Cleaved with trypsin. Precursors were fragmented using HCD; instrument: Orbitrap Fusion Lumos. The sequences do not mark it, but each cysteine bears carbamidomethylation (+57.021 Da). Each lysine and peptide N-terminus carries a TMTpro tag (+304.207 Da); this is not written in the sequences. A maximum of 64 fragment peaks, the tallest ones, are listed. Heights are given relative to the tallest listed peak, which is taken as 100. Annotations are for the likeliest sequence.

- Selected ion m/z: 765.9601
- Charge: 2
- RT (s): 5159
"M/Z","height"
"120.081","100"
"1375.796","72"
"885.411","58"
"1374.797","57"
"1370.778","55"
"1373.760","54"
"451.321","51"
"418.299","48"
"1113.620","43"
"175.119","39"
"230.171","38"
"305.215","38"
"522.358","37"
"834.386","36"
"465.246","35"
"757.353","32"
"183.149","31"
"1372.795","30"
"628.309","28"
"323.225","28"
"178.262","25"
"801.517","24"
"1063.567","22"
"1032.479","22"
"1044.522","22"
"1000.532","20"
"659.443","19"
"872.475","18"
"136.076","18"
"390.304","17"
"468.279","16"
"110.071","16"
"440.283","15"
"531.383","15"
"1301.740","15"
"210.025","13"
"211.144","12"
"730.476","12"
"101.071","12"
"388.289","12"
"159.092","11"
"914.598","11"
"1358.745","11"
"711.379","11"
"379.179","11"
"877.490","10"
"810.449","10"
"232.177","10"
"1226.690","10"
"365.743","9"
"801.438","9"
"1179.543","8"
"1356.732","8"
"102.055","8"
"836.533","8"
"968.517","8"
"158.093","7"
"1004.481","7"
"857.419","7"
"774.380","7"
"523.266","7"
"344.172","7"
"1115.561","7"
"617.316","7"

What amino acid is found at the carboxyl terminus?
Arginine [R].

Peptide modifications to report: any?
No, there is none to report.

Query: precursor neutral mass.
Result 1529.906 Da; calc: (m/z − 1.00728) × 2.

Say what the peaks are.
ion	m/z
y1	175.119
y4	617.316
y6	801.438
y7	872.475
y8	1000.532
y9	1113.620
b1	418.299
b2	531.383
b3	659.443
b4	730.476
b5	801.517
b6	914.598
y1-NH3	158.093
y2-NH3	344.172
a1	390.304
immonium Q	101.071
immonium W	159.092
cleaved tag	305.215

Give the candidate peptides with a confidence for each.
LLQAAIQQWR, 0.99
Another precursor seems to contribute: YWGVASFLQR (2+), giving b3 711.379, b4 810.449, y8 877.490, b6 968.517, y9 1063.567, b9 1356.732